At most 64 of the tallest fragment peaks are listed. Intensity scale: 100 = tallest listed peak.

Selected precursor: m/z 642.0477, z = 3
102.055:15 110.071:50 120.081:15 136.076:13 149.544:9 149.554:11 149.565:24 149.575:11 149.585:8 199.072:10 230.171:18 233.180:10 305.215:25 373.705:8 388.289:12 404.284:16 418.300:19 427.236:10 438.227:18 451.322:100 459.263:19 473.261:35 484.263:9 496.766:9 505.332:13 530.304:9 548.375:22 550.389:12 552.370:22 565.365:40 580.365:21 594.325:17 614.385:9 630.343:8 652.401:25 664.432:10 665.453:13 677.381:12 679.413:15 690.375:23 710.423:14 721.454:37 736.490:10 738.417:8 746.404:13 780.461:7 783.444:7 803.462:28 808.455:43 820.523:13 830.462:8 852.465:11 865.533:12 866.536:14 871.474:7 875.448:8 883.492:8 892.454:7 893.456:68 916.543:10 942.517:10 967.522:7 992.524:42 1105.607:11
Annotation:
102.055 E immonium
110.071 H immonium
120.081 F immonium
305.215 whole tag
418.300 b1
451.322 y1
473.261 b5²⁺
552.370 y2
565.365 b2
594.325 b7²⁺
665.453 y3
677.381 b9-H2O²⁺
679.413 b3
736.490 y4
780.461 a4
808.455 b4
865.533 y5
866.536 y5 iso1
Possible peptides:
1. [+304.2071]-LFNEHIEALTK[+304.2071] via the M+1 peak | 90%
2. [+304.2071]-QQELIQGIC[+57.0215]VK[+304.2071] | 5%
More than one sequence is compatible with the scan.
PTMs: a TMTpro tag on the N-terminus and a TMTpro tag on K11 | Chemical formula: C76[13C]14H145N17[15N]4O24 | Calculated monoisotopic mass: 1922.1122 Da | Share of listed intensity explained: 40% | Order not shown by the fragments: none
Probably co-isolated: [+304.2071]-IDSGSEVIVGVNK[+304.2071], charge 3, m/z 642.38; its peaks: y3 664.432, y4 721.454, y5 820.523, b6 893.456, b7 992.524, b8 1105.607

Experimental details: The sample was obtained from Mus musculus. Enzyme used for proteolysis: trypsin. The instrument in this experiment was Orbitrap Fusion; ions were fragmented by HCD.